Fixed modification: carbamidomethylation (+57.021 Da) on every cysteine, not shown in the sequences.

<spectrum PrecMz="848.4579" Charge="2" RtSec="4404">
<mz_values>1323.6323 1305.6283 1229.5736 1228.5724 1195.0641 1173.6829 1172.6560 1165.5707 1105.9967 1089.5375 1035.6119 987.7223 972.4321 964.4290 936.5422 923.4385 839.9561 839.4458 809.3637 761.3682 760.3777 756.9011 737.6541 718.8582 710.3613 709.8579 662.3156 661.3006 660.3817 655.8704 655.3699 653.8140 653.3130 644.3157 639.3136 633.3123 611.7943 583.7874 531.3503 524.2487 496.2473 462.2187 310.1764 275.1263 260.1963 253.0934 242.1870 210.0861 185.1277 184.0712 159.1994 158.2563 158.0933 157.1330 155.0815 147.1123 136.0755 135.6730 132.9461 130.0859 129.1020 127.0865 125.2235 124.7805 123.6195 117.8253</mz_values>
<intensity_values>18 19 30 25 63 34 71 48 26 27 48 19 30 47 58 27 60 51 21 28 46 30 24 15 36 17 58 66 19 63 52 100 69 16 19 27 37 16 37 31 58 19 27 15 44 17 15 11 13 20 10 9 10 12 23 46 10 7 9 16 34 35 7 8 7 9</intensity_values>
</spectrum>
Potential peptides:
1. ALSDHHVYLEGTLLK, 0.99
Chemical formula: C77H122N20O23
Cleavages seen: 12 of 14
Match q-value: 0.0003
Peak annotations: y1-H2O = 129.1020 | y1-NH3 = 130.0859 | immonium Y = 136.0755 | y1 = 147.1123 | a2 = 157.1330 | b2 = 185.1277 | y2-H2O = 242.1870 | int(DH) = 253.0934 | y2 = 260.1963 | int(HH) = 275.1263 | b8^2+ = 462.2187 | a5 = 496.2473 | b5 = 524.2487 | y5 = 531.3503 | b11^2+ = 611.7943 | a6 = 633.3123 | b12-H2O^2+ = 653.3130 | b12-H2O^2+ M+1 = 653.8140 | y11^2+ = 655.3699 | y11^2+ M+1 = 655.8704 | y6 = 660.3817 | b6 = 661.3006 | b12^2+ = 662.3156 | b13-H2O^2+ = 709.8579 | b13^2+ = 718.8582 | b7 = 760.3777 | prec-H2O^2+ = 839.4458 | prec-NH3^2+ = 839.9561 | b8 = 923.4385 | y8 = 936.5422 | y9 = 1035.6119 | b10 = 1165.5707 | y10 = 1172.6560 | b12-H2O = 1305.6283 | b12 = 1323.6323

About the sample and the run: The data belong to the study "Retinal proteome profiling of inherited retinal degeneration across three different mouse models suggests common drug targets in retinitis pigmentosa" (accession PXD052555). The sample is from Mus musculus. Recorded for this sample: material: retina; genotype: wild type; health: healthy; time: postnatal day 38; setting: dark rearing to postnatal day 28, then cyclic light rearing for 9 days; sex: male. Proteins were digested with trypsin. Peptides were fragmented with HCD and the spectra were recorded on Q Exactive.